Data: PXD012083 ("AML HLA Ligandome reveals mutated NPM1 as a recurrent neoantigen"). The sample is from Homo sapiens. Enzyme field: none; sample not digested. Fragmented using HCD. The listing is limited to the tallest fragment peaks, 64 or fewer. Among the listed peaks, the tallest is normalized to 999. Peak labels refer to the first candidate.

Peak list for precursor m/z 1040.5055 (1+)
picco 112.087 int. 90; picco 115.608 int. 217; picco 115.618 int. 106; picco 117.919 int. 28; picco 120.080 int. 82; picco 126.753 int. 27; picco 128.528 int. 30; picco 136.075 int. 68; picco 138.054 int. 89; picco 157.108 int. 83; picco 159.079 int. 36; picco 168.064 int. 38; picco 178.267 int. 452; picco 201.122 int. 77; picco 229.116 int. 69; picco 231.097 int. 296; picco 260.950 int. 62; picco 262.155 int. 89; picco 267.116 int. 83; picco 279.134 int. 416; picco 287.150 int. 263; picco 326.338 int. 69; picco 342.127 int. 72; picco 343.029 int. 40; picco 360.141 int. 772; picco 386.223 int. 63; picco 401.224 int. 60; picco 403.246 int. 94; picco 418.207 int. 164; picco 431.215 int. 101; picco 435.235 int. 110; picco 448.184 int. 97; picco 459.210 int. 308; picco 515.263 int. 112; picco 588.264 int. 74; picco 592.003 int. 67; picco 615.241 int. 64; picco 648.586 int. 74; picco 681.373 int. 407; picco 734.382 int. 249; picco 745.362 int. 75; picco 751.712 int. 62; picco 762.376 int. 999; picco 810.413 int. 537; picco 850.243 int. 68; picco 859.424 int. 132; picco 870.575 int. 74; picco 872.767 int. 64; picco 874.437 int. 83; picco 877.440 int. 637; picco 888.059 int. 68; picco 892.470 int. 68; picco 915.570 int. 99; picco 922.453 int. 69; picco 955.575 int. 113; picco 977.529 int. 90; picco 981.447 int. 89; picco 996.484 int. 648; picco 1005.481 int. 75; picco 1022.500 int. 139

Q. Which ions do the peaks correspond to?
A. b6 at 762.38, b3 at 360.14, y6 at 810.41, y2 at 279.13, y5 at 681.37, b4 at 459.21, b2 at 231.10, a6 at 734.38, p-H2O at 1022.50, b7 at 859.42, y3 at 435.24, a4 at 431.22, int VFR at 403.25, R-NH3 immonium at 112.09, F immonium at 120.08, b5-H2O at 588.26, Y immonium at 136.08

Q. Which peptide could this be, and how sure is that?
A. TEEVFRPY, confident

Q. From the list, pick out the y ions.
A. y2, y3, y5 and y6.